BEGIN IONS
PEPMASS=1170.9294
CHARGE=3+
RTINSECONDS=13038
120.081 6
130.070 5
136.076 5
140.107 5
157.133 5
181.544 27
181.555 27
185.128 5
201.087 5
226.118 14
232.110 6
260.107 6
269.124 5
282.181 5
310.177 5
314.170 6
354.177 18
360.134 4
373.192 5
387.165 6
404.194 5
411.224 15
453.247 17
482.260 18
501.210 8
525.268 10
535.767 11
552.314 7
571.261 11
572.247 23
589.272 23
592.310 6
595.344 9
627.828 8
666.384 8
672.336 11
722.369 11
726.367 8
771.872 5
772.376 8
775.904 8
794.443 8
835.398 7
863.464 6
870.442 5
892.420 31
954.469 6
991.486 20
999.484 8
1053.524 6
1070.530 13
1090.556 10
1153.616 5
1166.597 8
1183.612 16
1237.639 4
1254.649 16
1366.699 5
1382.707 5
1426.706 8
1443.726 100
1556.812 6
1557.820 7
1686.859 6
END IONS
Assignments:
310.177 y2 +YK
411.224 y3 +T
525.268 y4 +N
672.336 y5 +F
835.398 y6 +Y
892.420 y7 +G
991.486 y8 +V
1090.556 y9 +V
1443.726 y12 +PQQ
722.369 y12^2+
1556.812 y13 +I
404.194 b3 +QFQ
589.272 b5 +NA
870.442 b7 +PK(+56.03)
999.484 b8 +E
1070.530 b9 +A
535.767 b9^2+
1183.612 b10 +L
592.310 b10^2+
1254.649 b11 +A
627.828 b11^2+
1382.707 b12 +Q
771.872 b13^2+ +C(+57.02)
1426.706 y12-NH3
387.165 b3-NH3
501.210 b4-NH3
571.261 b5-H2O
572.247 b5-NH3
157.133 internal AL-CO
185.128 internal AL
201.087 internal EA
226.118 internal PQ
232.110 internal C(+57.02)V-CO
260.107 internal C(+57.02)V
282.181 internal PK(+56.03)
314.170 internal K(+56.03)E
354.177 internal PQQ
360.134 internal AQC(+57.02)
373.192 internal C(+57.02)VL
453.247 internal PQQV
482.260 internal APK(+56.03)E
552.314 internal PQQVV
595.344 internal PK(+56.03)EAL
666.384 internal PK(+56.03)EALA
120.081 immonium F
136.076 immonium Y
772.376 b13^2+ 13C
1557.820 y13 13C
Peptide matches: {"QFQNAPK(+56.03)EALAQC(+57.02)VLAEIPQQVVGYFNTYK": "80%"}

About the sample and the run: The study's record names Escherichia coli and Homo sapiens. Sample conditions: strain: A549; material: cells; treatment: no fixation; dose: 1 mM labeling reagent; time: 30 min labeling; medium: Ham's F-12K with 10% FBS. The digestion used trypsin. Spectra were acquired by HCD fragmentation; the instrument was Orbitrap Eclipse.